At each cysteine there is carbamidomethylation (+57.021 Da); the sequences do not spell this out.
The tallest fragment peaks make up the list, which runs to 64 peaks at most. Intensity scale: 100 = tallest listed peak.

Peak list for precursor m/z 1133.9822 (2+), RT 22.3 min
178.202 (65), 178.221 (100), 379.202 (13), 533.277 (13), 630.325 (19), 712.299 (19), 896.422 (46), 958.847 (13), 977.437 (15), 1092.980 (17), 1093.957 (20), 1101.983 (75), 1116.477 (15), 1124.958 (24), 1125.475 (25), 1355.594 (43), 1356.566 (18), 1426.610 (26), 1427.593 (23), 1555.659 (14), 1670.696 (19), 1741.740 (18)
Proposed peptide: SYKM[Oxidation]ADEAGSEADHEGTHSTK - 0.90
PTMs: oxidation on M4; Formula: C91H139N27O39S; Error: +2.4 ppm; Measured neutral mass: 2265.950 Da; Residues whose order the peaks leave open: S1-K3, G9-D13, H14-E15, G16-K21
Ions assigned:
178.202 65 n/a
178.221 100 n/a
379.202 13 b3
533.277 13 b5-CH4SO
630.325 19 y6
712.299 19 b6
896.422 46 y8
958.847 13 n/a
977.437 15 n/a
1092.980 17 n/a
1093.957 20 n/a
1101.983 75 precursor-CH4SO^2+
1116.477 15 n/a
1124.958 24 precursor-H2O^2+
1125.475 25 precursor-NH3^2+
1355.594 43 y13
1356.566 18 n/a
1426.610 26 y14
1427.593 23 n/a
1555.659 14 y15
1670.696 19 y16
1741.740 18 y17

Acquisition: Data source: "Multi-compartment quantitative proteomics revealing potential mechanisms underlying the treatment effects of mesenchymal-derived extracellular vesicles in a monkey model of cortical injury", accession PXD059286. Sample from Macaca mulatta. Sample details: material: depleted plasma; health: cortical injury of primary motor cortex; time: 14 days after injury (before second infusion). The protease used was trypsin. For these measurements the instrument was Orbitrap Fusion Lumos and fragmentation was done by HCD.